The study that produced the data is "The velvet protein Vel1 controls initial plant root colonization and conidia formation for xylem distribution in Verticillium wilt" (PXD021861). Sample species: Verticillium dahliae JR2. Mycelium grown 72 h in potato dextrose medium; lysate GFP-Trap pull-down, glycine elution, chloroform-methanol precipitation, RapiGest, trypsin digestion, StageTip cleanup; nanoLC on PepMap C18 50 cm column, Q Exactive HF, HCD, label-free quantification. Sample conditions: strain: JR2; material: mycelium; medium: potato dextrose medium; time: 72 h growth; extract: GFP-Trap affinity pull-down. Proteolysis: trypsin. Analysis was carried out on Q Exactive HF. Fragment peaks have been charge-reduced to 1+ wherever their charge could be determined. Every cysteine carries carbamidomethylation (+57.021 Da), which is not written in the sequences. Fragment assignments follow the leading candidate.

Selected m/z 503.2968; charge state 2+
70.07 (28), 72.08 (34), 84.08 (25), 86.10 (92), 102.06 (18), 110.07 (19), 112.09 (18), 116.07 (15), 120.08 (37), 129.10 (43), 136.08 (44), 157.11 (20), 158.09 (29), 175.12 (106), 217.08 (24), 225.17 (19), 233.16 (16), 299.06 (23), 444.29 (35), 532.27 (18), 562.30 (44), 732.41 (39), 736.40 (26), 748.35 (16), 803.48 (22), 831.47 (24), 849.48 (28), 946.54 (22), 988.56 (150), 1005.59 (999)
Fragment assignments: 72.08 imm. V | 86.10 imm. L/I | 102.06 imm. E | 112.09 imm. R-17 | 136.08 imm. Y | 157.11 y(1)-18 | 158.09 y(1)-17 | 175.12 y(1) | 444.29 y(4) | 562.30 b(4) | 732.41 b(6) | 736.40 y(6) | 831.47 b(7) | 849.48 y(7) | 1005.59 precursor
Putative peptide: RLYEIGVR
Probability correct: 0.99
Other possibilities: nothing close
Mods: none
Elemental formula: C45H76N14O12
Mass error: +2.3 ppm
Backbone bonds with an ion: 5 of 7
Protein: Pyruvate decarboxylase (BJF96_g10023, A0A2J8D0J1)
Species: Verticillium dahliae
Observed mass: 1004.579 Da
Order not shown by the fragments: Y3-E4, I5-G6